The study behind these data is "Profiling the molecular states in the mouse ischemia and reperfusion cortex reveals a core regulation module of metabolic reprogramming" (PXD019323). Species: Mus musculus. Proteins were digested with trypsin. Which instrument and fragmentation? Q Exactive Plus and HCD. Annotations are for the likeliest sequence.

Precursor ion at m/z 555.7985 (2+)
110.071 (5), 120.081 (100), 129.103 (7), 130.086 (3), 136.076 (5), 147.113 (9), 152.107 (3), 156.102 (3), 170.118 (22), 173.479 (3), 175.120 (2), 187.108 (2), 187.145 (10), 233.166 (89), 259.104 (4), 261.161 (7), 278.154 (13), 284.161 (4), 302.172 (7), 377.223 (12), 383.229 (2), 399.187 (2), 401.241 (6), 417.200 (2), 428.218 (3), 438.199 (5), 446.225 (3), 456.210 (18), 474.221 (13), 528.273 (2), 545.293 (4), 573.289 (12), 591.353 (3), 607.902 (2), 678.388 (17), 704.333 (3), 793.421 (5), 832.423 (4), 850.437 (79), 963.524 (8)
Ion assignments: 147.113 y1 | 278.154 y2 | 377.223 y3 | 591.353 y4 | 678.388 y5 | 793.421 y6 | 850.437 y7 | 963.524 y8 | 261.161 b2 | 129.103 y1-H2O | 130.086 y1-NH3 | 832.423 y7-H2O | 233.166 a2 | 284.161 SK(hib)-H2O internal | 302.172 SK(hib) internal | 383.229 SK(hib)V-H2O internal | 399.187 DSK(hib)-H2O internal | 401.241 SK(hib)V internal | 417.200 DSK(hib) internal | 474.221 GDSK(hib) internal | 120.081 immonium F
Assignment: FIGDSK(hib)VMK [90%]
PTMs: hydroxyisobutyrylation on K6; Elemental formula: C50H83N11O15S; Monoisotopic mass: 1109.5791 Da; Precursor mass error: +3.0 ppm; Bond coverage: 8 of 8; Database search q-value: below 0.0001; Protein match: Leucine-rich glioma-inactivated protein 1 (Lgi1, Q9JIA1); Taxon: Mus musculus; Measured neutral mass: 1109.582 Da; Order not fixed by the main ion series: none